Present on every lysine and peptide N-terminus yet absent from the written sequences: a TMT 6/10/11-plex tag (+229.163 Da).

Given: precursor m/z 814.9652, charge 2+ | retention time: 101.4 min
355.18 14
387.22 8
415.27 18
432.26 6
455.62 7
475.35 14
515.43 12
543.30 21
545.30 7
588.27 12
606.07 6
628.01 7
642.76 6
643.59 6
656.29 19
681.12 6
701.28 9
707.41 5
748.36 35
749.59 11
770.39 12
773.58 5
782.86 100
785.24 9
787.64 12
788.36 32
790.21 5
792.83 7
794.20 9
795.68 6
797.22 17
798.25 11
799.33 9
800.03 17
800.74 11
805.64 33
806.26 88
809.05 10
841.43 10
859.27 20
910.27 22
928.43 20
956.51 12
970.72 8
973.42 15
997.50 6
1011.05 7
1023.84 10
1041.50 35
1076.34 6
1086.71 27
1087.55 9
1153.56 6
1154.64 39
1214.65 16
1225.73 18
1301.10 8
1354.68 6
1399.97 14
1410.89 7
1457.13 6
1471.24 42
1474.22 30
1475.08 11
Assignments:
475.35	y4
588.27	y5
701.28	y6
788.36	y7
859.27	y8
973.42	y9
1086.71	y10
1214.65	y11
415.27	b2
543.30	b3
656.29	b4
770.39	b5
841.43	b6
928.43	b7
1041.50	b8
1154.64	b9
1225.73	b10
956.51	y9-NH3
515.43	a3
806.26	parent-H2O(2+)
1087.55	y10+i
Proposed peptides:
  GQQLNASIIAQTR	very strong, 99%
Modified residues: only the fixed ones
Chemical formula: C66[13C]4H122N21[15N]O22
Cleavages seen: 9 of 12
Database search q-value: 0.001
Neutral mass: 1627.916 Da

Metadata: The protease used was trypsin. The measurements used Orbitrap Fusion Lumos as the mass spectrometer and CID for fragmentation. MS2 resolution: low (0.5 m/z tolerance).